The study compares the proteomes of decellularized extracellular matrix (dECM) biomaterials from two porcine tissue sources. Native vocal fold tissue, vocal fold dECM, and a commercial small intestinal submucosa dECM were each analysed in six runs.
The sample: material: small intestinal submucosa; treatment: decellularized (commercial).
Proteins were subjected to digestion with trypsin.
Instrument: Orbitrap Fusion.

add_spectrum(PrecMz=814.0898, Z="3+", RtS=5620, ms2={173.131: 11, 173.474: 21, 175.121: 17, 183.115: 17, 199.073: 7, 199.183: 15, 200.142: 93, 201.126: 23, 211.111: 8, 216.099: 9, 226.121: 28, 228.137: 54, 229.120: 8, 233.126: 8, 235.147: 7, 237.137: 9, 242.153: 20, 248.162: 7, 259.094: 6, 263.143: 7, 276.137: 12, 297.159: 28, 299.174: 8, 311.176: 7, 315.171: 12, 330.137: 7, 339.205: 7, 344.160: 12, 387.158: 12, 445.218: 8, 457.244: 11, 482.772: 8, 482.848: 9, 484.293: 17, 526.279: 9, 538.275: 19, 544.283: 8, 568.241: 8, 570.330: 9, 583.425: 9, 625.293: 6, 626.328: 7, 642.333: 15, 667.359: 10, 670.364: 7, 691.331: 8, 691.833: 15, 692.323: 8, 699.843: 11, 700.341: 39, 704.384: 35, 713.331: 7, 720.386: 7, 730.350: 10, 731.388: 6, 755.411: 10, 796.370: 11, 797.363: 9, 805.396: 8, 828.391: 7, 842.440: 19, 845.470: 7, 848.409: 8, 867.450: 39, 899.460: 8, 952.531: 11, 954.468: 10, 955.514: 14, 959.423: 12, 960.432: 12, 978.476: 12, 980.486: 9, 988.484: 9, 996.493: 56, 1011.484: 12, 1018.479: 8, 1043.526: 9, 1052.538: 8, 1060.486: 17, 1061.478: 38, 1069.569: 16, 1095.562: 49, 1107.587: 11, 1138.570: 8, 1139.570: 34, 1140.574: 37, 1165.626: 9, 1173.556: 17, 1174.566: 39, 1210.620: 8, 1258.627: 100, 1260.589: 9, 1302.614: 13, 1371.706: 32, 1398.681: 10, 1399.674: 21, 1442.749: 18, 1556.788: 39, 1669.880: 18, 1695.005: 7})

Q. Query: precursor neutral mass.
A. (m/z − 1.00728) × 3 = 2439.248 Da.

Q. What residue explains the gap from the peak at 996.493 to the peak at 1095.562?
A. That is a gap of 99.069, so it matches valine (V) (residue mass 99.068).

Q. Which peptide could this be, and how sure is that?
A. NLSLSQQLNAIYVEYGYHVTK (0.99)

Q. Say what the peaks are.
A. [(173.131, "int. LS-CO"), (183.115, "int. LS-H2O"), (200.142, "a2"), (201.126, "int. LS"), (211.111, "b2-NH3"), (216.099, "int. SQ"), (228.137, "b2"), (229.120, "int. VE"), (235.147, "int. YV-CO"), (237.137, "int. HV"), (242.153, "int. QL"), (248.162, "y2"), (263.143, "int. YV"), (297.159, "b3-H2O"), (299.174, "int. LNA"), (315.171, "b3"), (344.160, "int. SQQ"), (457.244, "int. LSQQ"), (484.293, "y4"), (626.328, "b6-NH3"), (704.384, "y6"), (867.450, "y7"), (899.460, "y15^2"), (978.476, "y8-H2O"), (996.493, "y8"), (1052.538, "b10-NH3"), (1069.569, "b10"), (1095.562, "y9"), (1138.570, "b20-H2O^2"), (1165.626, "b11-NH3"), (1258.627, "y10"), (1371.706, "y11"), (1442.749, "y12"), (1556.788, "y13"), (1669.880, "y14")]